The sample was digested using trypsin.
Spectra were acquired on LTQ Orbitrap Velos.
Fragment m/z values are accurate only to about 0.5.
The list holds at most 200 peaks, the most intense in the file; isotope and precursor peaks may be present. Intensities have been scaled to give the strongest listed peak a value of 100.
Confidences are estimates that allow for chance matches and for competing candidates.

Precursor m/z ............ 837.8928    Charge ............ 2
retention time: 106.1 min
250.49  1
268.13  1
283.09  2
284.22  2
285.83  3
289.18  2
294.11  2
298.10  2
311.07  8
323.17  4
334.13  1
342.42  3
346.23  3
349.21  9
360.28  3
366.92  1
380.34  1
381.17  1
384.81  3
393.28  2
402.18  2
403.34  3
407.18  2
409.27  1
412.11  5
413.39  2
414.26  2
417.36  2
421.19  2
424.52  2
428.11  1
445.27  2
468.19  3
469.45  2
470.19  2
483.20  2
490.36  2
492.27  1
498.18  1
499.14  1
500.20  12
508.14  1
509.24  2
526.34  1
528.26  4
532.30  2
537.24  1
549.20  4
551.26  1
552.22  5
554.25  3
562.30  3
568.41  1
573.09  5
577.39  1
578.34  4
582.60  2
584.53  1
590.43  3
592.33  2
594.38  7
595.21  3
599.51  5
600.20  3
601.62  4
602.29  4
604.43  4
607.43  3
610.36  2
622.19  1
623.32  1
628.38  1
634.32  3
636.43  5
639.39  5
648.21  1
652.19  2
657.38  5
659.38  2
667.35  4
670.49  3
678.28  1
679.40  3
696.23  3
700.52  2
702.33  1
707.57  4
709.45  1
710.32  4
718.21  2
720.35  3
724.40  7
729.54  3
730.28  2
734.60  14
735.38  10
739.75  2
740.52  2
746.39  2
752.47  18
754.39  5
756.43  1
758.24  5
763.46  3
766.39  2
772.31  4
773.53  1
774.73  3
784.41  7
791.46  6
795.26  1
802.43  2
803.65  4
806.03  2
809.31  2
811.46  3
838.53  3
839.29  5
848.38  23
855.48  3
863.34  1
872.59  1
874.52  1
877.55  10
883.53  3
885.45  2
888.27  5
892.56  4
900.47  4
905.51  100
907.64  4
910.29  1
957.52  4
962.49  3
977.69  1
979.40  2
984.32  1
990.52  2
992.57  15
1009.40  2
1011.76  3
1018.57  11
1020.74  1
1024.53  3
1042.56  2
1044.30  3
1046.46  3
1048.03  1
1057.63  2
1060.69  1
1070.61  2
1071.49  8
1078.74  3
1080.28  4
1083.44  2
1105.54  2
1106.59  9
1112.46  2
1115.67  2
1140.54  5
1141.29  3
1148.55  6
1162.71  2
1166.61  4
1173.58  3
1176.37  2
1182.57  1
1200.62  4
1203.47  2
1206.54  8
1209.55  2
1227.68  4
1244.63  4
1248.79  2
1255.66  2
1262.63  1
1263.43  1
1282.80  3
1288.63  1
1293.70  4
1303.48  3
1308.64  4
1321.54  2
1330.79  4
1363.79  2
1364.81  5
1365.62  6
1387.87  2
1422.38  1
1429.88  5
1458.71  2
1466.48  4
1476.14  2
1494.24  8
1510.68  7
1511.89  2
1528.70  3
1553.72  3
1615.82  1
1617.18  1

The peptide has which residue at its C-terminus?
Lysine, i.e. K.

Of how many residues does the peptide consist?
It contains 16 residues.

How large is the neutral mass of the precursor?
Result 1673.771 Da; calc: (m/z − 1.00728) × 2.

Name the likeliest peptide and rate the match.
YFTGTSIGPSDEAMAK
Reliability: 99%

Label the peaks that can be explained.
311.07 -> b2, 349.21 -> y3, 412.11 -> b3, 549.20 -> y5, 552.22 -> b5-H2O, 639.39 -> b6-H2O, 657.38 -> b6, 752.47 -> b7-H2O, 848.38 -> y8, 905.51 -> y9, 1018.57 -> y10, 1105.54 -> y11, 1206.54 -> y12, 1255.66 -> b12, 1308.64 -> b13-H2O, 1510.68 -> b15-H2O, 1528.70 -> b15

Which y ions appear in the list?
y3, y5, y8, y9, y10, y11 and y12.

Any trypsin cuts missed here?
Zero missed sites.

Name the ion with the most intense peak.
At m/z 905.51 the ion is y9, which denotes the last 9 residues (GPSDEAMAK), charge 1+.